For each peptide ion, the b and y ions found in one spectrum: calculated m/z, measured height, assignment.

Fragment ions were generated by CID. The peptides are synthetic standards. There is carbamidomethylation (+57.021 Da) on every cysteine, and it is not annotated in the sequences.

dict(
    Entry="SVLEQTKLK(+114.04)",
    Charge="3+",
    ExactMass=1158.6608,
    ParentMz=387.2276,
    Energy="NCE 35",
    mz_values=np.array([731.441,603.382,502.335,487.287,450.263,430.745,374.240,366.224,300.192,261.156,187.624,187.108]),
    intensity_values=np.array([400,200,100,10000,100,500,500,500,200,400,200,1600]),
    annotation=["y5","y4","y3","y7^2","b8^2","y6^2","y2","y5^2","b3","y1","y2^2","b2"]
)

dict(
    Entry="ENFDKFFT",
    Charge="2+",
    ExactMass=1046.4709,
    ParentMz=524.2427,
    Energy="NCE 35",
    mz_values=np.array([928.420,804.393,781.352,657.324,634.283,542.297,506.188,464.714,459.721,414.202,402.700,391.161,329.166,271.652,267.134,244.093]),
    intensity_values=np.array([700,600,300,600,100,500,10000,400,200,300,300,400,200,100,500,200]),
    annotation=["b7","y6","b6","y5","b5","y4","b4","b7^2","y7^2","y3","y6^2","b3","y5^2","y4^2","y2","b2"]
)

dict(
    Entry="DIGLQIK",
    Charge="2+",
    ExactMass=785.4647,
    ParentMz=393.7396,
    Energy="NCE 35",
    mz_values=np.array([640.366,558.361,501.340,388.255,286.140,260.197,229.118]),
    intensity_values=np.array([200,10000,200,200,200,200,3401]),
    annotation=["b6","y5","y4","y3","b3","y2","b2"]
)